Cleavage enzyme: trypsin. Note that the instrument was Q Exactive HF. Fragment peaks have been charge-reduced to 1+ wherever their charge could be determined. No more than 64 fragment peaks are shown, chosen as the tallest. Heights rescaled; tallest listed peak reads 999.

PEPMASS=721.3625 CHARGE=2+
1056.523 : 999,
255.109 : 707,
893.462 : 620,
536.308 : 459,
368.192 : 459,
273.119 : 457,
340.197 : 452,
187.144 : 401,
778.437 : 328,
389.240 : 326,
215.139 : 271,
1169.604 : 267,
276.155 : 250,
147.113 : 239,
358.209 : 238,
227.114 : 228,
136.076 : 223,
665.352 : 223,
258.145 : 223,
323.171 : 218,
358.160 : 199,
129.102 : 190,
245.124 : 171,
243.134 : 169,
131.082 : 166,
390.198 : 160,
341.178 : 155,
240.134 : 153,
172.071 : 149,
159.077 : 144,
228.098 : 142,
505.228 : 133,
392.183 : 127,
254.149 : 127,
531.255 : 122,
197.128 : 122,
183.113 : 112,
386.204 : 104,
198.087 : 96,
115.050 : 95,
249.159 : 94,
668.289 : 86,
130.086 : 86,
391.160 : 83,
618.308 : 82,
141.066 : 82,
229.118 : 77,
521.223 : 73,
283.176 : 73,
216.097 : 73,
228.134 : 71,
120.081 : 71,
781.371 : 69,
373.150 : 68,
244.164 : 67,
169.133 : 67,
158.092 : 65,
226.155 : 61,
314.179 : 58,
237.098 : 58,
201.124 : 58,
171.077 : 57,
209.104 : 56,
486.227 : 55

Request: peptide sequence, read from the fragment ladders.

Precursor record: m/z 721.3625 | charge 2+ | neutral mass 1440.710 Da.

From the C-terminus, the y series, with water plus one proton (19.018) as its origin:
y1 147.113: +128.095 = K
y2 276.155: +129.042 = E
y3 389.240: +113.085 = L/I
y4 536.308: +147.068 = F
y5 665.352: +129.044 = E
y6 778.437: +113.085 = L/I
y7 893.462: +115.025 = D
y8 1056.523: +163.061 = Y
y9 1169.604: +113.081 = L/I
Interval from the last y ion to the full peptide (MH+): 272.11 = an unresolved gap

The b ions, taken from the N-terminus, build up from a proton (1.007):
b ion 115.050: +114.043 = perhaps N, or G + G
b ion 172.071: +57.021 = G
b ion 273.119: +101.048 = T
b ion 386.204: +113.085 = L/I

Putting the steps together: {114.043}GTLYDLEFLEK. This is not a full sequence. Each L may be isoleucine.

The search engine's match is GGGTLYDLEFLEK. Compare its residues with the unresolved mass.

114.043 = GG (calculated 114.043)
Whole peptide: calculated 1440.714 Da, measured 1440.710.

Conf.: 99%
Ions assigned: 115.050: b2 | 120.081: imm(F) | 129.102: y1-H2O | 130.086: y1-NH3 | 131.082: internal-GT-CO | 136.076: imm(Y) | 141.066: internal-GT-H2O | 147.113: y1 | 159.077: internal-GT | 172.071: b3 | 187.144: internal-TL-CO | 197.128: internal-TL-H2O | 198.087: internal-GGT-H2O | 201.124: internal-DL-CO | 215.139: internal-TL | 216.097: internal-GGT | 229.118: internal-DL | 243.134: internal-LE | 245.124: a4 | 255.109: b4-H2O | 258.145: y2-H2O | 273.119: b4 | 276.155: y2 | 358.160: internal-DLE | 358.209: a5 | 368.192: b5-H2O | 386.204: b5 | 389.240: y3 | 392.183: internal-LYD | 505.228: internal-DLEF | 521.223: internal-YDLE | 531.255: b6-H2O | 536.308: y4 | 665.352: y5 | 778.437: y6 | 893.462: y7 | 1056.523: y8 | 1169.604: y9